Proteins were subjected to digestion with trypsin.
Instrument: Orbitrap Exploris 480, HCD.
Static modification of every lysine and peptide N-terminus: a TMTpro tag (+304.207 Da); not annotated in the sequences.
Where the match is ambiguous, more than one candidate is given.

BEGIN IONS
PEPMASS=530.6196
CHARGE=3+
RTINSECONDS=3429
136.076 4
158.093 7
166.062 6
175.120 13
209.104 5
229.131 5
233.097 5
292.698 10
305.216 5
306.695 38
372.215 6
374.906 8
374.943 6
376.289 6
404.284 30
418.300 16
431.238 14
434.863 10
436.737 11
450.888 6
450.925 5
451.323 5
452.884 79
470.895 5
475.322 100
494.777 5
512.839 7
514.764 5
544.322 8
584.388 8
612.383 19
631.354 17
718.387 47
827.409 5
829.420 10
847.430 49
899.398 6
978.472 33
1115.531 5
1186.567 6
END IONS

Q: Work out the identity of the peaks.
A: [(175.120, "y1 +R"), (431.238, "y4 +GQA"), (544.322, "y5 +L"), (631.354, "y6 +S"), (718.387, "y7 +S"), (847.430, "y8 +E"), (978.472, "y9 +M"), (1115.531, "y10 +H"), (1186.567, "y11 +A"), (404.284, "b1 +V"), (475.322, "b2 +A"), (612.383, "b3 +H"), (306.695, "b3^2+"), (372.215, "b4^2+ +M"), (436.737, "b5^2+ +E"), (158.093, "y1-NH3"), (229.131, "y2-NH3"), (829.420, "y8-H2O"), (514.764, "b7-H2O^2+"), (376.289, "a1"), (584.388, "a3"), (209.104, "internal AH"), (305.216, "intact tag")]

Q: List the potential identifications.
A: VAHMESSLGQAR
Posterior probability: 99%